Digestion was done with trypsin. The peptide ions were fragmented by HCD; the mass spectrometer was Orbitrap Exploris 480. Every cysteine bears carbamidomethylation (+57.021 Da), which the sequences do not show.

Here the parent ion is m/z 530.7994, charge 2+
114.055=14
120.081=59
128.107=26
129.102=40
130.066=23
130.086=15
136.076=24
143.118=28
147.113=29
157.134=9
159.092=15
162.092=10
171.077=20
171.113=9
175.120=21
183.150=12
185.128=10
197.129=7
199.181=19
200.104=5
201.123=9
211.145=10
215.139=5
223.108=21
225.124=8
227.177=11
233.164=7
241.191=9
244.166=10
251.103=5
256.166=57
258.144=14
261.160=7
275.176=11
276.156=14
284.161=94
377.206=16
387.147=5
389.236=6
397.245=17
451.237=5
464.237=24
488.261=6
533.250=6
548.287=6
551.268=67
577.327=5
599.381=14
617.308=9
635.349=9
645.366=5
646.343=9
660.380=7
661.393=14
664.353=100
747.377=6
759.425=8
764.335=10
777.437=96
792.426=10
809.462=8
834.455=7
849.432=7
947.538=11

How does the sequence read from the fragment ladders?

From precursor m/z 530.7994 and charge 2+, the neutral mass comes to 1059.584 Da.

y series, read from the C-terminus, starting from water plus a proton (19.018):
y1 147.113: +128.095 = K
y2 276.156: +129.043 = E
y3 377.206: +101.050 = T
y4 464.237: +87.031 = S
y5 551.268: +87.031 = S
y6 664.353: +113.085 = L/I
y7 777.437: +113.084 = L/I
y9 947.538: +170.101 = a gap that could be A + V, or G + L/I
Last y ion to whole peptide (MH+): 113.05 = A with the terminal +42.01

Reading from the N-terminal end, the b series starts at a proton (1.007):
b1 114.055: +113.048 = A with the terminal +42.01
b2 171.077: +57.022 = G
b3 284.161: +113.084 = L/I
b4 397.245: +113.084 = L/I

Assigned peptide (ac)-AGLLLSSTEK, theoretical mass 1059.581 Da. The mass differences alone cannot distinguish L from I.

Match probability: 99%
Peak annotations: 664.35 (y6) | 777.44 (y7) | 284.16 (b3) | 551.27 (y5) | 256.17 (a3) | 129.10 (y1-H2O) | 147.11 (y1) | 143.12 (internal GL-CO) | 464.24 (y4) | 171.08 (b2) | 199.18 (internal LL-CO) | 397.25 (b4) | 377.21 (y3) | 130.09 (y1-NH3) | 114.06 (b1) | 276.16 (y2) | 258.14 (y2-H2O) | 227.18 (internal LL) | 947.54 (y9) | 646.34 (y6-H2O) | 171.11 (internal GL) | 201.12 (internal LS) | 759.43 (y7-H2O)